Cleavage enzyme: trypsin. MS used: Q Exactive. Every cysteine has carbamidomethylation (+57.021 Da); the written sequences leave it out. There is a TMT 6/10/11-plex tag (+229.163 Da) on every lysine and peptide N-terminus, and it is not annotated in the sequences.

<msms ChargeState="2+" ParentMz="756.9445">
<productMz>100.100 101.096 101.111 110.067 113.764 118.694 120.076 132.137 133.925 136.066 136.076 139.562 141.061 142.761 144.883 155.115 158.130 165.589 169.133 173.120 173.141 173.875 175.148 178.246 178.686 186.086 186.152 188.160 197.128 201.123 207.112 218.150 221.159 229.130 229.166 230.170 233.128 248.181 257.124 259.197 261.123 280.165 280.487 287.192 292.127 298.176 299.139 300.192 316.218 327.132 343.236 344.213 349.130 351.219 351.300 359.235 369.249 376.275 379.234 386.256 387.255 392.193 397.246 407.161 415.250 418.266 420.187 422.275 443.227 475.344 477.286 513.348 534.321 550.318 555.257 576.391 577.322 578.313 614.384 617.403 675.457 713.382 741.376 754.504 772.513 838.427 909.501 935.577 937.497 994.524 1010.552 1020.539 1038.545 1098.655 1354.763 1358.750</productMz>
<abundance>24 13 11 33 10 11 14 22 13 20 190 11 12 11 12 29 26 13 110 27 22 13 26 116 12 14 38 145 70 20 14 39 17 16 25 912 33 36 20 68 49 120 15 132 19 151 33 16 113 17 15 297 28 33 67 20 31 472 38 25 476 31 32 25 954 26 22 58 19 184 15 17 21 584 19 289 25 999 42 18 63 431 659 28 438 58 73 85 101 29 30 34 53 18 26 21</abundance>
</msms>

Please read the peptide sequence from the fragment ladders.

Precursor m/z 756.9445 at 2+ works out to 1511.874 Da neutral mass.

y series (read from the C-terminus; start 19.018, water plus a proton):
y1 376.275: +357.257 = K(+229.16)
y2 475.344: +99.069 = V
y3 576.391: +101.047 = T
y4 675.457: +99.066 = V
y5 772.513: +97.056 = P
y6 935.577: +163.064 = Y
What remains between the final y ion and the whole peptide (MH+)? 577.30 = residues not identified by this step

b series read N-terminus first; origin at a proton (1.007):
b1 287.192: +286.185 = G with the terminal +229.16
b2 344.213: +57.021 = G
b3 415.250: +71.037 = A
b4 578.313: +163.063 = Y
b5 741.376: +163.063 = Y
b6 838.427: +97.051 = P
b7 937.497: +99.070 = V
b8 1038.545: +101.048 = T
End of the b ladder to MH+ - H2O: 456.33 = maybe K(+229.16) + V; order not shown

We match the spectrum to GGAYYPVTVK, calculated mass 1511.875 Da.

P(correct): 99%
Ion assignments: 136.076 Imm-Y; 169.133 int PV-CO; 197.128 int PV; 201.123 int VT; 230.170 tag ion; 233.128 int YP-CO; 259.197 a1; 261.123 int YP; 280.165 int PVT-H2O; 287.192 b1; 292.127 int GAY; 298.176 int PVT; 299.139 int YY-CO; 300.192 int VTV; 316.218 a2; 327.132 int YY; 344.213 b2; 376.275 y1; 387.255 a3; 397.246 int PVTV; 415.250 b3; 475.344 y2; 550.318 a4; 576.391 y3; 578.313 b4; 675.457 y4; 713.382 a5; 741.376 b5; 754.504 y5-H2O; 772.513 y5; 838.427 b6; 909.501 a7; 935.577 y6; 937.497 b7; 1010.552 a8; 1020.539 b8-H2O; 1038.545 b8